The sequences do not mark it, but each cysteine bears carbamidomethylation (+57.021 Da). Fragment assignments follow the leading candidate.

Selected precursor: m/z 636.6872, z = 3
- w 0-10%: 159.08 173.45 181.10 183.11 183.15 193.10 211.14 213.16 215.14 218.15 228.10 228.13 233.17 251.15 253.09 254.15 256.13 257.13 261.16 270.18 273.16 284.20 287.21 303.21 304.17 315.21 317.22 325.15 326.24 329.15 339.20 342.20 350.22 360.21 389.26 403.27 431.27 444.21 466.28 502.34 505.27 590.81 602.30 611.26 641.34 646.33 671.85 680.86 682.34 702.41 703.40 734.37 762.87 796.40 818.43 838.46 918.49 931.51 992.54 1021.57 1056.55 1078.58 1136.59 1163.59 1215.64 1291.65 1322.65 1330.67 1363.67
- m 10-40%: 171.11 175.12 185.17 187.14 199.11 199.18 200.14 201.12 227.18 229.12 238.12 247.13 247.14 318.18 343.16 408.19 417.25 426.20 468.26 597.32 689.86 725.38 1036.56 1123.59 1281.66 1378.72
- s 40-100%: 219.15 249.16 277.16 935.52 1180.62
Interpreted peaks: 935.52 -> y7 | 219.15 -> a2 | 1180.62 -> y10 | 247.14 -> b2 | 689.86 -> y12^2 | 1281.66 -> y11 | 171.11 -> int. LG | 1378.72 -> y12 | 1036.56 -> y8 | 175.12 -> y1 | 725.38 -> y5 | 199.11 -> int. PT | 468.26 -> y7^2 | 597.32 -> y4 | 1123.59 -> y9 | 238.12 -> int. PTG-H2O | 343.16 -> int. PTGS | 417.25 -> b4 | 185.17 -> int. VL-CO | 641.34 -> y11^2 | 838.46 -> y6 | 256.13 -> int. PTG | 466.28 -> y3 | 284.20 -> int. LGL | 213.16 -> int. VL | 918.49 -> y7-NH3 | 339.20 -> int. PLQ | 270.18 -> int. VLG | 590.81 -> y10^2 | 444.21 -> int. PTGST | 181.10 -> int. PT-H2O | 680.86 -> y12-H2O^2 | 183.15 -> int. LP-CO | 389.26 -> a4 | 303.21 -> y2 | 1163.59 -> y10-NH3 | 211.14 -> int. LP | 159.08 -> int. TG
Sequence: FVLGLPTGSTPLQMYKR (0.99)
Chemical formula: C88H142N22O23S
Calculated monoisotopic mass: 1907.0339 Da
Share of listed intensity explained: 55%
Backbone bonds with an ion: 14 of 16
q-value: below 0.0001
Protein: Glucosamine-6-phosphate deaminase (nagB, Q8REG1)
Residues the ladder does not order: F1-V2, L3-G4
Looks chimeric with: LIVIHDHFLDGLTDVAK (3+), giving 218.15 -> y2 | 227.18 -> b2 | 317.22 -> y3 | 326.24 -> b3 | 703.40 -> y7 | 818.43 -> y8 | 931.51 -> y9 | 1078.58 -> y10 | 1215.64 -> y11 | 1330.67 -> y12

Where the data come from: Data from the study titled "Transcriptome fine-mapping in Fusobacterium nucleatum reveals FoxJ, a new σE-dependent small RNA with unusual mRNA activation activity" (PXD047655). Taxon: Fusobacterium nucleatum subsp. nucleatum ATCC 23726. Sample conditions: strain: ATCC 23726; material: cells; genome: NZ_CP028109.1. Proteolytic enzyme: trypsin. The mass spectrometer used was Orbitrap Fusion, with HCD as the fragmentation method.